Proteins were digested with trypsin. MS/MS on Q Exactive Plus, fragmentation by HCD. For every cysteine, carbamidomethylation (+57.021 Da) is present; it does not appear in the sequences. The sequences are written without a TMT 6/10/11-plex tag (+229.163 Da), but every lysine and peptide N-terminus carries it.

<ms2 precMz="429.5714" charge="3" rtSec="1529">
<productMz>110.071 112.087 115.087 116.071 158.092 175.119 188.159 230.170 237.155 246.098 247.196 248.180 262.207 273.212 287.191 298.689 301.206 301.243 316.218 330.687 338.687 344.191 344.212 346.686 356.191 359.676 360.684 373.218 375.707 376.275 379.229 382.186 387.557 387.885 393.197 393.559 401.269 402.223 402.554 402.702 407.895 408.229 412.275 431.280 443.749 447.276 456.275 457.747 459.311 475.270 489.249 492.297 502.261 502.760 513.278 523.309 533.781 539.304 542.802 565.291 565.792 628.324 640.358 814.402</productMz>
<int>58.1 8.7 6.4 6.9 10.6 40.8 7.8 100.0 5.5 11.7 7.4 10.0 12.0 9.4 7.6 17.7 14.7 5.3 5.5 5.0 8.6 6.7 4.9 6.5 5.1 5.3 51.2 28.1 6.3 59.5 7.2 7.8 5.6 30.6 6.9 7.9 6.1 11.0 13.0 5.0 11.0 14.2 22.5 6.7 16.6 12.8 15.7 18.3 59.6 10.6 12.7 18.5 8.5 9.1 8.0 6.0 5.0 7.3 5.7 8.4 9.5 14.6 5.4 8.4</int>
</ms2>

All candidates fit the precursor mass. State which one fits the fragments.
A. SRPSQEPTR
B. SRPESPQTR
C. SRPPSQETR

SRPSQEPTR (A).

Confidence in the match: 99%
Fragment annotation: 112.087 is imm R-NH3 | 158.092 is y1-NH3 | 175.119 is y1 | 230.170 is whole tag | 237.155 is b2²⁺ | 356.191 is y3-NH3 | 373.218 is y3 | 456.275 is b2-NH3 | 457.747 is b6²⁺ | 502.261 is y4 | 640.358 is b4-NH3 | 814.402 is y7